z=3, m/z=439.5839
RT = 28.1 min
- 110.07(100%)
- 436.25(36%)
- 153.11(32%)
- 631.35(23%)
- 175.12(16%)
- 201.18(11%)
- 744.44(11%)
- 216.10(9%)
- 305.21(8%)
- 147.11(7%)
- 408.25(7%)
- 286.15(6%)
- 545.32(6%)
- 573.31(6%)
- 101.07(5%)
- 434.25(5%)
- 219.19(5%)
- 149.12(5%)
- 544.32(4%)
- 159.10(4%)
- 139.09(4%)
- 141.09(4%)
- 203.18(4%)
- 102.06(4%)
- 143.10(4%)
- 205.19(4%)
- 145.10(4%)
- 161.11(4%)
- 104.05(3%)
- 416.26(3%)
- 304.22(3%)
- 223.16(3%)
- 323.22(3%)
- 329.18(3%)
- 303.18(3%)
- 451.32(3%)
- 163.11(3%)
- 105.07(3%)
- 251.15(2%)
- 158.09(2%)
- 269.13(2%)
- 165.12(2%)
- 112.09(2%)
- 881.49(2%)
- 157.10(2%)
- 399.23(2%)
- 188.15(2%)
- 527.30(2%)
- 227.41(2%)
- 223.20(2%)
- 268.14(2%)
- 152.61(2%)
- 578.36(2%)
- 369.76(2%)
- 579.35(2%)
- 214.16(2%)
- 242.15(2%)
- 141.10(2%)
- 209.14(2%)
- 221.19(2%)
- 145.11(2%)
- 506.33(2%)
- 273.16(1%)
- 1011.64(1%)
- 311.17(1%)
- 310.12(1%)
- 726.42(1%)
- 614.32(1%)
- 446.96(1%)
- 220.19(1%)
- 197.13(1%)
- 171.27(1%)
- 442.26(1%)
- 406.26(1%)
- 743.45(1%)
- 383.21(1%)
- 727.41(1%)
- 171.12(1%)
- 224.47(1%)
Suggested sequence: (itraq8)-MHLSQIQR
Conf.: 99%
PTMs: an iTRAQ 8-plex tag on the N-terminus | Bond coverage: 7 of 7 | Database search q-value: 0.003 | Protein: Eukaryotic translation initiation factor 3 subunit A (EIF3A, A0A452EWF9) | Location: 203-210 | Species: Capra hircus
Explained peaks: {"Q immonium": 101.07, "M immonium": 104.05, "H immonium": 110.07, "R-NH3 immonium": 112.09, "y(1)-NH3": 158.09, "y(1)": 175.12, "internal-QI-CO": 214.16, "internal-SQ": 216.10, "internal-HL-CO": 223.16, "internal-QI": 242.15, "internal-HL": 251.15, "y(2)-NH3": 286.15, "y(2)": 303.18, "internal-LSQ-H2O": 311.17, "internal-LSQ": 329.18, "y(3)-NH3": 399.23, "a(1)": 408.25, "y(3)": 416.26, "b(1)": 436.25, "internal-LSQI": 442.26, "y(4)-NH3": 527.30, "y(4)": 544.32, "a(2)": 545.32, "b(2)": 573.31, "y(5)-NH3": 614.32, "y(5)": 631.35, "y(6)-H2O": 726.42, "y(6)-NH3": 727.41, "y(6)": 744.44, "y(7)": 881.49}

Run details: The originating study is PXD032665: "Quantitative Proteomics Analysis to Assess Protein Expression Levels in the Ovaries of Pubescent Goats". Organism of origin: Capra hircus. Recorded for this sample: strain: Anhui white goat; material: ovary; itraq mix: prepubertal and pubertal ovaries. Proteolysis was carried out with trypsin. The instrument in this experiment was Q Exactive HF.